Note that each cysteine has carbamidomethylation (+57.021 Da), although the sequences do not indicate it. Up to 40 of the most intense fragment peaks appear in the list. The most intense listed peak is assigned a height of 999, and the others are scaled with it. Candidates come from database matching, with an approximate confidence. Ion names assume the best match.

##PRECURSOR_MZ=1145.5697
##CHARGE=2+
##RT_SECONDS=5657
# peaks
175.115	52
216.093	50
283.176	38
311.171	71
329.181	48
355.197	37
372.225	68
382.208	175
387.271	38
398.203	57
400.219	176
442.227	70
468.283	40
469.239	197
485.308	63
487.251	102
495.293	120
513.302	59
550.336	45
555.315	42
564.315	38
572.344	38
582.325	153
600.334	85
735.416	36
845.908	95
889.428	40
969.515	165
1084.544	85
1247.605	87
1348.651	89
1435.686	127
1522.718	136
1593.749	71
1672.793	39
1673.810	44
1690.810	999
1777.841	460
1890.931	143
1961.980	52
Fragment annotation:
* 387.271 = y3 +VLR
* 550.336 = y4 +Y
* 735.416 = y6 +NA
* 969.515 = y8 +SF
* 1084.544 = y9 +D
* 1247.605 = y10 +Y
* 1348.651 = y11 +T
* 1435.686 = y12 +S
* 1522.718 = y13 +S
* 1593.749 = y14 +A
* 1690.810 = y15 +P
* 845.908 = y15²⁺
* 1777.841 = y16 +S
* 889.428 = y16²⁺
* 1890.931 = y17 +L
* 329.181 = b4
* 400.219 = b5 +A
* 513.302 = b6 +L
* 600.334 = b7 +S
* 1672.793 = y15-H2O
* 311.171 = b4-H2O
* 382.208 = b5-H2O
* 495.293 = b6-H2O
* 582.325 = b7-H2O
* 372.225 = a5
* 485.308 = a6
* 572.344 = a7
* 1673.810 = y15-H2O isotope
Candidates:
#1 GGTLALSPASSTYDSFNAYVLR - high
Formula: C102H156N26O34
Calculated mass: 2289.1277 Da
Bond coverage: 14 of 21

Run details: The sample analysed here came from Methylocystis hydrogenophila. Sample details: strain: SC2; material: cells. The sample was digested using trypsin. Instrument = Q Exactive.